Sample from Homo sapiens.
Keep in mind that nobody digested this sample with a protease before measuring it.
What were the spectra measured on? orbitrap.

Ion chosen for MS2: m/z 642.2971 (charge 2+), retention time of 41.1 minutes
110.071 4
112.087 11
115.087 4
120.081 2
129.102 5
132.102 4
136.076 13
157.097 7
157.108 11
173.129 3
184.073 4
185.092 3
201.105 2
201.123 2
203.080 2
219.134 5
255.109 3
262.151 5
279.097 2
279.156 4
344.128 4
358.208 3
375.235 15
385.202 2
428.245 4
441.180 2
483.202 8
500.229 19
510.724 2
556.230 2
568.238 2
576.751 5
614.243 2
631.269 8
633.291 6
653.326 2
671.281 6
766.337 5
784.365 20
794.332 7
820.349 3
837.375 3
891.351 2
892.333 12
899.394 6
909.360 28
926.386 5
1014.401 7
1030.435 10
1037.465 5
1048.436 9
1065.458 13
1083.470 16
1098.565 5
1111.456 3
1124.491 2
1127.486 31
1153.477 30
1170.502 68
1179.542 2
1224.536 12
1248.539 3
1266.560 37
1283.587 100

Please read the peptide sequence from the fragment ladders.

Precursor m/z 642.2971, charge 2+, neutral mass 1282.580 Da.

y series from the C-terminal end, starting value H2O + H+ (19.018):
y1 132.102: +113.084 = L/I
y2 219.134: +87.032 = S
y3 375.235: +156.101 = R
y5 653.326: +278.091 = a mass that would fit D + Y, or F + M, or M + M(+15.99)
y6 784.365: +131.039 = M
y7 899.394: +115.029 = D
y8 1030.435: +131.041 = M
y9 1127.486: +97.051 = P
Delta mass, final y ion to intact peptide (MH+): 156.10 = R

Reading from the N-terminal end, the b series starts at a proton (1.007):
b 385.202: +384.195 = residues not identified by this step
b 500.229: +115.027 = D
b 631.269: +131.040 = M
b 794.332: +163.063 = Y
b 909.360: +115.028 = D
b 1065.458: +156.098 = R
The gap from the last b ion to the whole peptide (MH+, less water) is 200.12, which corresponds to a mass that would fit L/I + S, or T + V

The sequence assigned to this spectrum is RPMDMYDRSL, and its computed mass is 1282.580 Da. Note that the steps do not separate L from I.

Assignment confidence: confident
Explained peaks: 112.087 -> Imm-R-NH3; 132.102 -> y1; 136.076 -> Imm-Y; 201.123 -> y2-H2O; 219.134 -> y2; 344.128 -> int PMD; 358.208 -> y3-NH3; 375.235 -> y3; 385.202 -> b3; 483.202 -> b4-NH3; 500.229 -> b4; 568.238 -> b9-NH3^2; 576.751 -> b9^2; 614.243 -> b5-NH3; 631.269 -> b5; 633.291 -> parent-H2O^2; 653.326 -> y5; 766.337 -> a6; 784.365 -> y6; 794.332 -> b6; 891.351 -> b7-H2O; 892.333 -> b7-NH3; 899.394 -> y7; 909.360 -> b7; 1030.435 -> y8; 1037.465 -> a8; 1048.436 -> b8-NH3; 1065.458 -> b8; 1127.486 -> y9; 1283.587 -> parent